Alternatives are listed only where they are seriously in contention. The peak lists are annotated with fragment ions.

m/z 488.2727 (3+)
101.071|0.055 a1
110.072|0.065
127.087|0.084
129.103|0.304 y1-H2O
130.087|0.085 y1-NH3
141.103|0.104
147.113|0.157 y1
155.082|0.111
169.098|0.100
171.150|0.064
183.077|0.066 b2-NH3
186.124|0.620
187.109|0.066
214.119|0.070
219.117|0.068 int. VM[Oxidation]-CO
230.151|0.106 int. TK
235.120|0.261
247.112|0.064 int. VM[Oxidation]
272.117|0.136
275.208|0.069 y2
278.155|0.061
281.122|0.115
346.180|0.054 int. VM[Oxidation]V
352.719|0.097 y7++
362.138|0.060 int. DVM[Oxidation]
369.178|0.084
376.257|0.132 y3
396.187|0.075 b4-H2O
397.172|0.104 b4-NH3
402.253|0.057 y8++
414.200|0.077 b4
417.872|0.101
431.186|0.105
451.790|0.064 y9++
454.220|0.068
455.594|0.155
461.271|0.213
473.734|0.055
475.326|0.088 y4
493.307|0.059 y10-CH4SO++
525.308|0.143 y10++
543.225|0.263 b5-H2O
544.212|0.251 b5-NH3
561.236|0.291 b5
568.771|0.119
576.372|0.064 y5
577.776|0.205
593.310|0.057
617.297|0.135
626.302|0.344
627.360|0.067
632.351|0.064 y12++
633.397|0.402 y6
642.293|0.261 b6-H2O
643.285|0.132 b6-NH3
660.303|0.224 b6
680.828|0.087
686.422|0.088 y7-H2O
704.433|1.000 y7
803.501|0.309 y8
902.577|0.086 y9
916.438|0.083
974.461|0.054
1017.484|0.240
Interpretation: QADVM[Oxidation]VVAGTVTKK 99%
Formula: C62H111N17O21S
Calculated monoisotopic mass: 1461.7861 Da
Precursor error: +6.9 ppm
Share of listed intensity explained: 57%
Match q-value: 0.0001
From protein: NADH-quinone oxidoreductase subunit B (nuoB, A0A6N7IQ60)
Measured neutral mass: 1461.796 Da
Stretches of unproven order: Q1-A2, D3-V4

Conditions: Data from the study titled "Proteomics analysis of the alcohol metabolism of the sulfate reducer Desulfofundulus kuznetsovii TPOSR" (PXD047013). Sample origin: Desulfofundulus sp. TPOSR. Recorded for this sample: strain: TPOSR (DSM 110707); genome: GCF_011393055.1; material: cells; treatment: lactate (20 mM) as electron donor; time: mid-exponential phase. Digested with trypsin. These are HCD spectra acquired on Orbitrap Exploris 480.